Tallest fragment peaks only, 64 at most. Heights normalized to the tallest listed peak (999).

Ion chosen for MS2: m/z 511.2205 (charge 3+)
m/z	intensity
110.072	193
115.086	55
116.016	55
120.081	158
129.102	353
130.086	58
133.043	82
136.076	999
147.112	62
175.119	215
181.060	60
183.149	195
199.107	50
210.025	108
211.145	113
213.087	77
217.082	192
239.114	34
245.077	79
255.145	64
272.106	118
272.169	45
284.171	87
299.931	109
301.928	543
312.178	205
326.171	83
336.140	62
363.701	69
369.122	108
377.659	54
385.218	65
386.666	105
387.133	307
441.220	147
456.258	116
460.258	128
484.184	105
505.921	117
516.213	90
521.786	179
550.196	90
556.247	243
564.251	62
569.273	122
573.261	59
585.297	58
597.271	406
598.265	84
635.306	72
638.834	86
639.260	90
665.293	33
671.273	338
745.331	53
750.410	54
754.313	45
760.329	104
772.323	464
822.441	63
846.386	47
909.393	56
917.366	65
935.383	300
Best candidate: C(+39.99)KDPLYTDDEHR
Probability: 0.75
Observed mass: 1530.640 Da
Identified fragments: 175.119 is y1 | 312.178 is y2 | 441.220 is y3 | 556.247 is y4 | 671.273 is y5 | 336.140 is y5^2+ | 772.323 is y6 | 386.666 is y6^2+ | 935.383 is y7 | 573.261 is y9^2+ | 272.106 is b2 | 387.133 is b3 | 484.184 is b4 | 597.271 is b5 | 760.329 is b6 | 754.313 is y6-18 | 377.659 is y6-18^2+ | 917.366 is y7-18 | 564.251 is y9-18^2+ | 369.122 is b3-18 | 116.016 is a1 | 569.273 is a5 | 183.149 is PL-28 internal | 211.145 is PL internal | 213.087 is DP internal | 217.082 is TD internal | 245.077 is DE internal | 326.171 is DPL internal | 110.072 is imm H | 136.076 is imm Y

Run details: This sample is of Drosophila melanogaster origin. Anti-Myc µMACS immunoprecipitation from whole larval lysate, SDS elution, trypsin digestion, nanoLC-MS/MS on EASY-nLC 1000 with Q Exactive Plus; Mascot/Proline identification, spectral-count quantification with an edgeR negative-binomial test. Recorded for this sample: material: whole larvae lysate; extract: anti-Myc immunoprecipitation. Cleavage enzyme: trypsin.